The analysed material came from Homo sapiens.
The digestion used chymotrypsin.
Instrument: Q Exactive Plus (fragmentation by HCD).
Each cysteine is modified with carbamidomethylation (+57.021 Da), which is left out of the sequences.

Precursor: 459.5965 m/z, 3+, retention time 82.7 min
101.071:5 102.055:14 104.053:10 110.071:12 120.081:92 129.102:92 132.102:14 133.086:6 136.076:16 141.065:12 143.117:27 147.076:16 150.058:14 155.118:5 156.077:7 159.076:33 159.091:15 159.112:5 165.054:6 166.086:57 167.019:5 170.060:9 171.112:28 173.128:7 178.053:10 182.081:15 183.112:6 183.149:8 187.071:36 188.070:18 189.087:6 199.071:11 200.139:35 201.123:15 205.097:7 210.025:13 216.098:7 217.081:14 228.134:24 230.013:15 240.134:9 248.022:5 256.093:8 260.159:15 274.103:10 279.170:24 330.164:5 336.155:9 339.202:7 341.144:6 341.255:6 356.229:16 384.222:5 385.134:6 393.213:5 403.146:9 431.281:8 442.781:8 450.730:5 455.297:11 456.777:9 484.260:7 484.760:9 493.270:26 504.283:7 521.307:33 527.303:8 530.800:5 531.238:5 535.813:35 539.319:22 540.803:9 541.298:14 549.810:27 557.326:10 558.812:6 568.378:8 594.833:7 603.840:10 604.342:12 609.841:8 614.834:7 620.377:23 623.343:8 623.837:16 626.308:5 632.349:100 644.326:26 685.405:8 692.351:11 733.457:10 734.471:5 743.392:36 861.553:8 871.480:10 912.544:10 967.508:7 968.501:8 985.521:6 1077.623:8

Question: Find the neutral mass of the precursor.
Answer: By the relation M = (m/z − 1.00728) × 3, M is 1375.768 Da.

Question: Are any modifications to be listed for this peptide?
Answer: None to report.

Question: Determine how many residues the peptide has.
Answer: 12 residues.

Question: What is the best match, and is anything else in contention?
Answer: LGESEKLVKNLF
Estimated probability: 0.99

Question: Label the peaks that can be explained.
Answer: {"y1": 166.086, "y2": 279.170, "y3": 393.213, "y4": 521.307, "y5": 620.377, "y6": 733.457, "y7": 861.553, "y7++": 431.281, "y9": 1077.623, "y9++": 539.319, "y10++": 603.840, "y11++": 632.349, "b2": 171.112, "b6": 644.326, "b10++": 549.810, "y4-NH3": 504.283, "y9-NH3++": 530.800, "y10-H2O++": 594.833, "y11-H2O++": 623.343, "y11-NH3++": 623.837, "b6-H2O": 626.308, "b10-H2O++": 540.803, "b10-NH3++": 541.298, "a2": 143.117, "internal GES-H2O": 256.093, "internal GES": 274.103, "internal KLV": 341.255, "internal KNL": 356.229, "internal GESE": 403.146, "internal LVKN": 455.297, "Imm-E": 102.055, "Imm-F": 120.081, "y10++ M+1": 604.342}

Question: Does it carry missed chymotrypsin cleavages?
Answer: 3 found, after L1, L7 and L11.